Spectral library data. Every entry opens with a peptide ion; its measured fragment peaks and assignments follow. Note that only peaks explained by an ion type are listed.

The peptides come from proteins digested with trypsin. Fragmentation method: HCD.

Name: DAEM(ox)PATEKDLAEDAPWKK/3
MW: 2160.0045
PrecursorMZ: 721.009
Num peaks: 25
129.10 679 y1-H2O
130.09 188 y1-NH3
147.11 257 y1
159.08 429 a2
187.07 410 b2
275.21 96 y2
316.11 542 b3
412.23 117 PWK internal
463.15 140 b4
558.34 209 y4
629.38 227 y5
642.31 87 PATEKD internal
699.68 98 precursor-CH4SO+++
744.41 154 y6
765.89 107 y13++
801.41 104 y14++
840.93 115 y15-H2O++
849.94 999 y15++
873.44 183 y7
891.46 90 y16-CH4SO++
923.46 143 y16++
944.49 232 y8
1057.57 88 y9
1172.60 120 y10
1300.69 68 y11
Chance of being right: 99%